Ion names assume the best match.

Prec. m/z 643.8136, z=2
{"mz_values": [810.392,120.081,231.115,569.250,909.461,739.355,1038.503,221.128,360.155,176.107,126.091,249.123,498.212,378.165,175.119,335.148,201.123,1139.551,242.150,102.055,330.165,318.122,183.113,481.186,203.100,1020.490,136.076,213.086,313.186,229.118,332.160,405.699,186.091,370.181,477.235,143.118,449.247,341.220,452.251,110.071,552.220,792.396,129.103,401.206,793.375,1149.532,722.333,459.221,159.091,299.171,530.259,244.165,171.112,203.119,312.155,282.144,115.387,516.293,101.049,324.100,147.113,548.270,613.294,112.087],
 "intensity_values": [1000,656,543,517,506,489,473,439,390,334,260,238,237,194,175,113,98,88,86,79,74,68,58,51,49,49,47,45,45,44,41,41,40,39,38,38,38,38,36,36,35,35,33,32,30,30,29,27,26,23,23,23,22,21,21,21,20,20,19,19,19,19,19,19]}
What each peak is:
  175.119 y1
  335.148 y2
  498.212 y3
  569.250 y4
  739.355 y5
  370.181 y5++
  810.392 y6
  405.699 y6++
  909.461 y7
  1038.503 y8
  1139.551 y9
  249.123 b2
  378.165 b3
  477.235 b4
  548.270 b5
  318.122 y2-NH3
  481.186 y3-NH3
  552.220 y4-NH3
  722.333 y5-NH3
  1020.490 y8-H2O
  231.115 b2-H2O
  360.155 b3-H2O
  459.221 b4-H2O
  530.259 b5-H2O
  221.128 a2
  171.112 int. VA
  201.123 int. EV-CO
  229.118 int. EV
  242.150 int. AK(+42.01)
  312.155 int. TEV-H2O
  313.186 int. AK(+42.01)A
  324.100 int. YC(+57.02)
  330.165 int. TEV
  341.220 int. VAK(+42.01)
  401.206 int. TEVA
  102.055 Imm-E
  112.087 Imm-R-NH3
  120.081 Imm-F
  126.091 Imm-K(ac)-NH3
  136.076 Imm-Y
  143.118 Imm-K(ac)
Best hit: FTEVAK(+42.01)AYC(+57.02)R (confidence 99%)
Mods: acetylation on K6 and carbamidomethylation on C9; Formula: C57H87N15O17S; Precursor error: +0.1 ppm; Explained intensity: 88%; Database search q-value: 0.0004; Source protein: Transport associated protein (SCO1903, Q9X9W9); Residues: 328-337; Protein's organism: Streptomyces coelicolor; Measured neutral mass: 1285.613 Da

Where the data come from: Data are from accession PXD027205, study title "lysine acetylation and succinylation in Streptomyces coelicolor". This sample is of Streptomyces coelicolor origin. Recorded for this sample: strain: M145; material: mycelium cells; medium: TSB with 50 mM glucose; time: log phase, 2 days. Peptides were produced with trypsin as the protease. Fragmentation was carried out by HCD, with Q Exactive HF-X as the instrument.